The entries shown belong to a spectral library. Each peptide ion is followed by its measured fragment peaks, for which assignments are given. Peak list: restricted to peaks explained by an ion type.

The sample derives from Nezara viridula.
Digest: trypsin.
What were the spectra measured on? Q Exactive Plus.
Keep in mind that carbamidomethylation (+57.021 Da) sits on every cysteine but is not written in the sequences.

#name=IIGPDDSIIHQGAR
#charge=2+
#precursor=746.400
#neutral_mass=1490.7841
        Mass    INTENSITY        label
--------------------------------------
      110.07            4   H immonium
      155.08            1  internal GP
      175.12            5           y1
      199.18           32           a2
      227.18            7           b2
      270.11            3 internal GPD
      284.20            3           b3
      303.18            8           y3
      328.11            2 internal PDD
      385.13            6 internal GPDD
      431.23           11           y4
      498.76            3         y9^2
      556.28            2        y10^2
      568.29           25           y5
      604.81           15        y11^2
      624.31            6    y12-H2O^2
      624.80            5    y12-NH3^2
      633.32          100        y12^2
      680.84            2    y13-H2O^2
      681.38           22           y6
      689.85           12        y13^2
      698.33            2           b7
      737.89            2 precursor-NH3^2
      794.46            7           y7
      881.49           11           y8
      996.52            9           y9
     1111.55            5          y10
     1208.59            7          y11
     1248.59            2      y12-NH3
     1265.62           39          y12
How sure: 0.99

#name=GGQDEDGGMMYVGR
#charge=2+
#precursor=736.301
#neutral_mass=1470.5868
        Mass    INTENSITY        label
--------------------------------------
      102.06            2   E immonium
      115.05           27           b2
      158.09            1       y1-NH3
      175.12           14           y1
      186.09            6  internal GQ
      215.11           13           a3
      226.08            2       b3-NH3
      227.07            6 internal DE-H2O
      232.14           78           y2
      243.11           24           b3
      244.09           10  internal QD
      245.08            7  internal DE
      301.11            2 internal GQD
      331.21           41           y3
      340.12            7       b4-H2O
      341.11           16       b4-NH3
      358.14           22           b4
      373.13            2 internal QDE
      469.17            5       b5-H2O
      470.15            6       b5-NH3
      477.24            2       y4-NH3
      487.18            8           b5
      494.27           51           y4
      584.19            5       b6-H2O
      585.18            8       b6-NH3
      602.20            5           b6
      625.31           41           y5
      641.22            2       b7-H2O
      642.20            2       b7-NH3
      670.27           11    y12-H2O^2
      679.28            2        y12^2
      698.23            2       b8-H2O
      727.30            2 precursor-H2O^2
      727.79            2 precursor-H2O^2 13C
      756.35           20           y6
      813.38           28           y7
      829.27            2       b9-H2O
      847.28            6           b9
      870.39          100           y8
      985.42           96           y9
     1096.45           10      y10-H2O
     1097.44            2      y10-NH3
     1114.46           40          y10
     1229.49           58          y11
How sure: 0.99